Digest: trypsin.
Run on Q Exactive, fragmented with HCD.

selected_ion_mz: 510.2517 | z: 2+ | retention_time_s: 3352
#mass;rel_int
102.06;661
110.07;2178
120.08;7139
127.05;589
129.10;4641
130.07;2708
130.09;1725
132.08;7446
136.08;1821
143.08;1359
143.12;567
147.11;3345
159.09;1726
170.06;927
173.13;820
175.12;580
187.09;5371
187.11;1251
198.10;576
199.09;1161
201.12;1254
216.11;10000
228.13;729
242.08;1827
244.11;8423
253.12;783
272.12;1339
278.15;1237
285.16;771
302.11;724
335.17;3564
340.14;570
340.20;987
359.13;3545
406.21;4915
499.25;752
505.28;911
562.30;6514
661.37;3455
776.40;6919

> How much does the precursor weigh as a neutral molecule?
That works out to 1018.489 Da: (m/z − 1.00728) × 2.

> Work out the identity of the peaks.
m/z 147.11: y_1
m/z 278.15: y_2
m/z 335.17: y_3
m/z 406.21: y_4
m/z 505.28: y_5
m/z 562.30: y_6
m/z 661.37: y_7
m/z 776.40: y_8
m/z 244.11: b_2
m/z 359.13: b_3
m/z 129.10: y_1-18
m/z 130.09: y_1-17
m/z 216.11: a_2
m/z 228.13: internal GVA
m/z 272.12: internal DVG
m/z 285.16: internal GVAG
m/z 302.11: internal WD
m/z 159.09: imm. W

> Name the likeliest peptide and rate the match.
#1 GWDVGVAGMK (0.99)

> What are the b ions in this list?
b2 and b3.

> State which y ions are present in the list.
y1, y2, y3, y4, y5, y6, y7 and y8.